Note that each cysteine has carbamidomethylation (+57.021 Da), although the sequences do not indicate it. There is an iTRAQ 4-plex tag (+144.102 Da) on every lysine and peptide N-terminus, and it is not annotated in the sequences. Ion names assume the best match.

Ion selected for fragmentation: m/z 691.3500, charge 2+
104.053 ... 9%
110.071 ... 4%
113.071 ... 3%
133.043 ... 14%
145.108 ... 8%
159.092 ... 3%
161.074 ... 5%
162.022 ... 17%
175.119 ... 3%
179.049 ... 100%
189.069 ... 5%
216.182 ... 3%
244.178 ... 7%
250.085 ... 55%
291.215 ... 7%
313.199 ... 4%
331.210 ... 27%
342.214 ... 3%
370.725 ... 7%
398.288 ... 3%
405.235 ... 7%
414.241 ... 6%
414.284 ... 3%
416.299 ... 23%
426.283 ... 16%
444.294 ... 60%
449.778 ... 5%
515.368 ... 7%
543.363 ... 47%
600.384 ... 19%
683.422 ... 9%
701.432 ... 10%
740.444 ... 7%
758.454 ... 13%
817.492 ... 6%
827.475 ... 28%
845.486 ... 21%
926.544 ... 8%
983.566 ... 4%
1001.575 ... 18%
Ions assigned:
y1: 179.05
y2: 250.09
b1: 244.18
b2: 331.21
b3: 444.29
b4: 543.36
b5: 600.38
b6: 701.43
b7: 758.45
b8: 845.49
b10: 1001.58
b2-H2O: 313.20
b3-H2O: 426.28
b6-H2O: 683.42
b7-H2O: 740.44
b8-H2O: 827.48
b9-H2O: 926.54
b10-H2O: 983.57
a1: 216.18
a3: 416.30
a4: 515.37
a8: 817.49
int(GM-CO): 161.07
int(GM): 189.07
M immonium: 104.05
C(cam) immonium: 133.04
intact tag: 145.11
Peptide call: VSIVGTGSVGMAC
Estimated confidence: confident, 99%
Other possibilities: none in contention
Monoisotopic mass: 1380.6863 Da; Error: -0.6 ppm; Share of listed intensity explained: 88%; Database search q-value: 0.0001; Taxon: Mus musculus; Observed mass: 1380.685 Da

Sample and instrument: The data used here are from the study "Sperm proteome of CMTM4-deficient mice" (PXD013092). The origin of the sample is Mus musculus. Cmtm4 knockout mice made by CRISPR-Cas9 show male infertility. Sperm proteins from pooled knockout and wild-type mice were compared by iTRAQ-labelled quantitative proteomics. Recorded for this sample: material: sperm; itraq mix: Cmtm4 knockout and wild type. The protein sample was treated with trypsin for digestion. Acquired on Q Exactive.